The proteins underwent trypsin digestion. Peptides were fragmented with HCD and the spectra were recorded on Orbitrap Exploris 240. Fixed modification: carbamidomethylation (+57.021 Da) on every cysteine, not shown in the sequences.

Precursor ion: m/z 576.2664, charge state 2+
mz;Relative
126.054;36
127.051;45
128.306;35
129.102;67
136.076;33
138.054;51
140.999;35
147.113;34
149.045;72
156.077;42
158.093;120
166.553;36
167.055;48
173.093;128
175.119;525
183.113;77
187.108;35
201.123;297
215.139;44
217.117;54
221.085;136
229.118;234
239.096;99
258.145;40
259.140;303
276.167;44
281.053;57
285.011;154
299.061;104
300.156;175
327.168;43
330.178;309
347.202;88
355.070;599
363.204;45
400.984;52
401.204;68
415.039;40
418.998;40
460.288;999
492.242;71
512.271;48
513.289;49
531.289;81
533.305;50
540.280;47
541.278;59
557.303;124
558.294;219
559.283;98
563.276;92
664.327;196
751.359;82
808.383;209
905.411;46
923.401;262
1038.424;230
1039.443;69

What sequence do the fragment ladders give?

Charge 2+ and m/z 576.2664 put the neutral mass of the precursor at 1150.518 Da.

y ladder, starting at 19.018 for water plus a proton, read from the C-terminus:
y1 175.119: +156.101 = R
y2 276.167: +101.048 = T
y3 363.204: +87.037 = S
y4 492.242: +129.038 = E
y5 563.276: +71.034 = A
y6 664.327: +101.051 = T
y7 751.359: +87.032 = S
y8 808.383: +57.024 = G
y9 923.401: +115.018 = D
y10 1038.424: +115.023 = D
Taking the last y ion from MH+ leaves 113.10 = L/I

The peptide comes out as LDDGSTAESTR, calculated mass 1150.510 Da. The steps do not tell L from I, so the letters chosen there are not shown by the ladders.

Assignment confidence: secure
Labelled peaks: 158.093 is y1-NH3; 175.119 is y1; 201.123 is a2; 229.118 is b2; 259.140 is y2-NH3; 276.167 is y2; 363.204 is y3; 492.242 is y4; 563.276 is y5; 664.327 is y6; 751.359 is y7; 808.383 is y8; 923.401 is y9; 1038.424 is y10